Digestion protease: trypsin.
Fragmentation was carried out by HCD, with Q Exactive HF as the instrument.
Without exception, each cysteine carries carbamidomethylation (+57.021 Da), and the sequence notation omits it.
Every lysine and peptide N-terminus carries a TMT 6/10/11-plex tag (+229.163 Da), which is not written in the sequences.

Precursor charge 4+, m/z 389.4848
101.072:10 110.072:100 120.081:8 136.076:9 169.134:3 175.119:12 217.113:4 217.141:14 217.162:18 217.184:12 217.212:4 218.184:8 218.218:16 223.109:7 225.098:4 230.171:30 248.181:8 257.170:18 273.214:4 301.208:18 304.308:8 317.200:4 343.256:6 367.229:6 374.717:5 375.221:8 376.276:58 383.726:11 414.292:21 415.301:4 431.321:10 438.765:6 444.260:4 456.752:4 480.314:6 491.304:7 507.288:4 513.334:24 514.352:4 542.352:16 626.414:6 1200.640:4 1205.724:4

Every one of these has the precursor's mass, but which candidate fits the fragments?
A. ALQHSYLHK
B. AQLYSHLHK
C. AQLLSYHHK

Choose A, ALQHSYLHK. A count of matched b and y ions gives 10 for A, 7 for B and 6 for C.

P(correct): 99%
Fragment matches: 101.072 Imm-Q; 110.072 Imm-H; 136.076 Imm-Y; 225.098 internal HS; 230.171 tag ion; 257.170 y2++; 273.214 a1+; 301.208 b1+; 374.717 b5-H2O++; 376.276 y1+; 383.726 b5++; 414.292 b2+; 438.765 y5++; 456.752 b6-NH3++; 507.288 y6++; 513.334 y2+; 514.352 a3+; 542.352 b3+; 626.414 y3+